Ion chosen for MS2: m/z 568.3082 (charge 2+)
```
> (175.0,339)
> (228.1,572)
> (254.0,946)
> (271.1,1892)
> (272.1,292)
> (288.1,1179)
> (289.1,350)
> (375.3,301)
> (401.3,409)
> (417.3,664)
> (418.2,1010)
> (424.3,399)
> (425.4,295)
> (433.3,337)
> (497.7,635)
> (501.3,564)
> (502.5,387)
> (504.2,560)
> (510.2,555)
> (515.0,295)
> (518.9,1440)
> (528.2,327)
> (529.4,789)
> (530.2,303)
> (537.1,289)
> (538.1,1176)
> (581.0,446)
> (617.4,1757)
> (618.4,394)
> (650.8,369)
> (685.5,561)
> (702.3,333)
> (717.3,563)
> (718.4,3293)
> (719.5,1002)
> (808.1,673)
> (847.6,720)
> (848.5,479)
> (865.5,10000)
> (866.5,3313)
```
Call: VK[Carbamyl]FTAEELR, probability 0.85; [Carbamyl]-VKFTAEELR, probability 0.05
Elemental formula: C50H82N14O16
Theoretical neutral mass: 1134.6033 Da
Share of listed intensity explained: 75%
Bond coverage: 7 of 8
Stretches of unproven order: A5-E6
Fragment ions, taking the likeliest candidate: 175.0 y1, 288.1 y2, 417.3 y3, 617.4 y5, 718.4 y6, 865.5 y7, 433.3 y7++, 518.9 y8++, 271.1 b2, 418.2 b3, 528.2 y4-H2O, 529.4 y4-NH3, 847.6 y7-H2O, 254.0 b2-NH3, 401.3 b3-NH3, 501.3 b4-H2O, 702.3 b6-NH3, 530.2 y4-NH3 isotope, 618.4 y5 isotope, 866.5 y7 isotope

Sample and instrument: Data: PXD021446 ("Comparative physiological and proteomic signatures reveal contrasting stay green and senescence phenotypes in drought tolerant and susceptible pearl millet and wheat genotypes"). The study's record names Triticum aestivum and [Pennisetum] glaucum subsp. monodii. Experimental condition: extract: total protein, SDS-PAGE pre-fractionated, in-gel tryptic digest. Protein digestion was performed with trypsin. For these measurements the instrument was LTQ Orbitrap Elite and fragmentation was done by CID. Low-resolution MS/MS; allow 0.5 m/z on fragment masses.